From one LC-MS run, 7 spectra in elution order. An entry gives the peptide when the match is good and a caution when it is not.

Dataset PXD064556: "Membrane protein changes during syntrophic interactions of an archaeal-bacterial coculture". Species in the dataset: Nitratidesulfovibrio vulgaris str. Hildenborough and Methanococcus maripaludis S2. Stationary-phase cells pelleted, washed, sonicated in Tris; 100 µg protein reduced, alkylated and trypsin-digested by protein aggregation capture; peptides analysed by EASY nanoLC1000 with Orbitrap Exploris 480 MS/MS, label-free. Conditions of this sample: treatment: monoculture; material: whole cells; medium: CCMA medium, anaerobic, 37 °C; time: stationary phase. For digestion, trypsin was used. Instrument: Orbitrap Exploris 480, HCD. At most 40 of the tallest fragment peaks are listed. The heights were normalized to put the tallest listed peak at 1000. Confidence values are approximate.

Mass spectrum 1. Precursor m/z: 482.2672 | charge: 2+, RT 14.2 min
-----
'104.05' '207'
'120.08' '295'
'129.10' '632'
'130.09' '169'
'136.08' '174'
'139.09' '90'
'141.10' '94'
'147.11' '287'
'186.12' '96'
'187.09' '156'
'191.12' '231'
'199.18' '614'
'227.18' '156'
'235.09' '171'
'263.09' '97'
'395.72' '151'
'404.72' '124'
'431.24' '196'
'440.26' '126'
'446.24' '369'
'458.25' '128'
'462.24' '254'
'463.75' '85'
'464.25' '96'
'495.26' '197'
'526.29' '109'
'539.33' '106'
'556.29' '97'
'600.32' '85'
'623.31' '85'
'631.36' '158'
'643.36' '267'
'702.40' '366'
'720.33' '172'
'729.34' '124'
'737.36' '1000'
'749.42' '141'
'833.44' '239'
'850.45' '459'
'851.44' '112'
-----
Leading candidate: IINQSNFK
Reliability: 99%
Error: +1.4 ppm
Explained intensity: 47%
Fragment matches:
immonium F	120.08
y1-H2O	129.10
y1-NH3	130.09
y1	147.11
a2	199.18
b2	227.18
y4	495.26
y5	623.31
y6-NH3	720.33
y6	737.36
y7	850.45

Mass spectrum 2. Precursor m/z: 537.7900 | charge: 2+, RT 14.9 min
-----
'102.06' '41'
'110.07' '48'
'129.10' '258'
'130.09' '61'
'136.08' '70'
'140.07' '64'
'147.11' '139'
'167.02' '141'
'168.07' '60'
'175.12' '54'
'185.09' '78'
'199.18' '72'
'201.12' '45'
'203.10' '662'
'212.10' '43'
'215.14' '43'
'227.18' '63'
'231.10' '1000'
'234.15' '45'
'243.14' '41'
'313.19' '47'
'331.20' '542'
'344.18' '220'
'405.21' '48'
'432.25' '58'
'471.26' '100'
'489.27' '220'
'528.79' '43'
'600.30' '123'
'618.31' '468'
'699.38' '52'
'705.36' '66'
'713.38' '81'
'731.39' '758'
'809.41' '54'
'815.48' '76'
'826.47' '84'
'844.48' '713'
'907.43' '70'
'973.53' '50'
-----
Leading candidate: TEILEGTPSK
Reliability: 99%
Error: +4.6 ppm
Explained intensity: 86%
Fragment matches:
immonium E	102.06
y1-H2O	129.10
y1-NH3	130.09
y1	147.11
int. PS	185.09
int. IL-CO	199.18
a2	203.10
int. EI-CO	215.14
int. IL	227.18
b2	231.10
y2	234.15
int. EI	243.14
y3-H2O	313.19
y3	331.20
b3	344.18
y4	432.25
y5-H2O	471.26
y5	489.27
y6-H2O	600.30
y6	618.31
y7-H2O	713.38
y7	731.39
y8-H2O	826.47
y8	844.48
y9	973.53

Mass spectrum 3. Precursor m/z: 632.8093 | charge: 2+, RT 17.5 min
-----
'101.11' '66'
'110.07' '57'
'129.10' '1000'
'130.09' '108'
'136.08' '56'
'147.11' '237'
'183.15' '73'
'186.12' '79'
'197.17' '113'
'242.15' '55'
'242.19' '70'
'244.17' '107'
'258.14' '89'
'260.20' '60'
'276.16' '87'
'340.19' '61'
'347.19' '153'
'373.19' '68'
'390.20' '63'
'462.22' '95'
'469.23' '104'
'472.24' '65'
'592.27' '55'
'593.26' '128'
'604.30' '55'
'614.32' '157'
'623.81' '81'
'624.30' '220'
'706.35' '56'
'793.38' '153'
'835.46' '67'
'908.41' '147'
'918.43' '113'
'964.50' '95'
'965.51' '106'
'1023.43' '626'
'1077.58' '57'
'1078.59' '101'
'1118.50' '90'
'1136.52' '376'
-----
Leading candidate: KIDDSIMDAEK
Reliability: 99%
Error: +1.9 ppm
Explained intensity: 72%
Fragment matches:
a1	101.11
y1-H2O	129.10
y1-NH3	130.09
y1	147.11
b2	242.19
y2-H2O	258.14
y2	276.16
b3-NH3	340.19
y3	347.19
y4	462.22
b4	472.24
y5	593.26
p-H2O++	623.81
p-NH3++	624.30
y6	706.35
y7	793.38
y8	908.41
b8	918.43
y9	1023.43
b10	1118.50
y10	1136.52

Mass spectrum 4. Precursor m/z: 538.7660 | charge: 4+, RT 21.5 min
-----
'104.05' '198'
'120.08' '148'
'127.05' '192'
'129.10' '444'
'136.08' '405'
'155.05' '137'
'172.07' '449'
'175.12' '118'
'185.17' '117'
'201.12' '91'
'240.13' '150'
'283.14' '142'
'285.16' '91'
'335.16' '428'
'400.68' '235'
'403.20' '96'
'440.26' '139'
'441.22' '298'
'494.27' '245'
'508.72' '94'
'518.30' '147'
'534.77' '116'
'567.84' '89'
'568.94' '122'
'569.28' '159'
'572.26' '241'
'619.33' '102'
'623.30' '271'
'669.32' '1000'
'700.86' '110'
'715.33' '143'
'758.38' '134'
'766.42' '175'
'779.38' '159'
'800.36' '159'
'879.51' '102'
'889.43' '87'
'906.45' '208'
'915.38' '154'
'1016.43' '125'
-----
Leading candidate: GNIYFKGKDITDMPMHER
Reliability: 99%
Error: +5.0 ppm
Explained intensity: 64%
Fragment matches:
immonium M	104.05
immonium F	120.08
immonium Y	136.08
b2-NH3	155.05
b2	172.07
y1	175.12
b3	285.16
y5++	335.16
y6++	400.68
y3	441.22
y8++	508.72
y14+++	568.94
y14+++ M+1	569.28
y4	572.26
y15+++	623.30
y5	669.32
y12++	715.33
y13++	779.38
y6	800.36
y7	915.38
y8	1016.43

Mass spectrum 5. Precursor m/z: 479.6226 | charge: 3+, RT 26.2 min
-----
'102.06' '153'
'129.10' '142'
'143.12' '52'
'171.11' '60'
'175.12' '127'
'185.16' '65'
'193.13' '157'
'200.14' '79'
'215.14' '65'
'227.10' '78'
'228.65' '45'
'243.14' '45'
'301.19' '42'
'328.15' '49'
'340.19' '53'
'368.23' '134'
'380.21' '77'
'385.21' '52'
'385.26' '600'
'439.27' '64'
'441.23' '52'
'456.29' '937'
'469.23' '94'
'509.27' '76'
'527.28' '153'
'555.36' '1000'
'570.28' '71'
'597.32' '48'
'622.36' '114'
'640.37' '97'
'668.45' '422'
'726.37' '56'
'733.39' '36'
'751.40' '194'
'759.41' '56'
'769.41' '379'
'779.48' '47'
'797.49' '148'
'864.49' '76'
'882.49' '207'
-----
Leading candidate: AKTPEIEIVAPIR
Reliability: 98%
Error: +4.2 ppm
Explained intensity: 91%
Fragment matches:
immonium E	102.06
int. VA-CO	143.12
int. VA	171.11
y1	175.12
y3++	193.13
b2	200.14
int. EI-CO	215.14
int. PE	227.10
y4++	228.65
int. EI	243.14
b3	301.19
int. TPE	328.15
int. PEI	340.19
y3-NH3	368.23
b7++	385.21
y3	385.26
y4-NH3	439.27
int. TPEI	441.23
y4	456.29
int. PEIE	469.23
b5-H2O	509.27
b5	527.28
y5	555.36
b6-H2O	622.36
b6	640.37
y6	668.45
b7-H2O	751.40
b7	769.41
y7-H2O	779.48
y7	797.49
b8-H2O	864.49
b8	882.49

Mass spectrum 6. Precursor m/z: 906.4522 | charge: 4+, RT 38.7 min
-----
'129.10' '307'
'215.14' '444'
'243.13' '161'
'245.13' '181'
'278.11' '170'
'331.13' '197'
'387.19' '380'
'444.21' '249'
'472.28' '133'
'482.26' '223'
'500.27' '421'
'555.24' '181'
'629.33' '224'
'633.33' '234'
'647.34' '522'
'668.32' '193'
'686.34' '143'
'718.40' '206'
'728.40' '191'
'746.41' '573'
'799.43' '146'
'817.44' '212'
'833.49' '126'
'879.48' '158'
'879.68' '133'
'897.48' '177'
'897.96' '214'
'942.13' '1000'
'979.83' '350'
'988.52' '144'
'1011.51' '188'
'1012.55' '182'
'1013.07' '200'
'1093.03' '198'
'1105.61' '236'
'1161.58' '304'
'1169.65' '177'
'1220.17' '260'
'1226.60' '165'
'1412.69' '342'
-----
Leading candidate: ELSDQLLPEYIHYANEYNISEINKDTLNQR
Reliability: 60%
Fragment matches:
a2	215.14
b2	243.13
int. SDQ	331.13
b5-H2O	555.24
b6-H2O	668.32
b6	686.34
b7	799.43
y23+++	942.13
y24+++	979.83
y8	988.52
y17++	1011.51
y18++	1093.03
y19++	1161.58
y23++	1412.69

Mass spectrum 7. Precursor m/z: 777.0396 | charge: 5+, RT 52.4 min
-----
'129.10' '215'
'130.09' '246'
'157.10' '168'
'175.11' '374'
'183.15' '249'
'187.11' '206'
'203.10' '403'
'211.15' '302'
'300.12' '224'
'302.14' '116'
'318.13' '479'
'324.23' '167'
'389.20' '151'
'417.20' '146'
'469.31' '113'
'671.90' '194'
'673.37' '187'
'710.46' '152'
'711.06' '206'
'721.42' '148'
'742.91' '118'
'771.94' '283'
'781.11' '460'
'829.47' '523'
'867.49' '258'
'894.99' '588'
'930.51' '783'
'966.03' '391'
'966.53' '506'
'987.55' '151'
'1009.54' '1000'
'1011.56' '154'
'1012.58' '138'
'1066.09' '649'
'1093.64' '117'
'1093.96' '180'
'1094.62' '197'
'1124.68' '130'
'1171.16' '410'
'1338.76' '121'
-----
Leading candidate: TTDVSVDIAGLKLNIPIISAAMDTVSEKDLAIALARR
Reliability: 90%
Error: +7.0 ppm
Explained intensity: 82%
Fragment matches:
a2	175.11
int. IP-CO	183.15
int. VS	187.11
b2	203.10
int. IP	211.15
b3-H2O	300.12
b3	318.13
int. IPI	324.23
a4	389.20
b4	417.20
int. LKLN	469.31
y12++	671.90
y19+++	673.37
y20+++	711.06
y13++	721.42
y14++	771.94
y22+++	781.11
y15++	829.47
b17-NH3++	867.49
y16++	894.99
y17++	930.51
y18++	966.03
y18++ M+1	966.53
y19++	1009.54
b20++	1011.56
y20++	1066.09
y22++	1171.16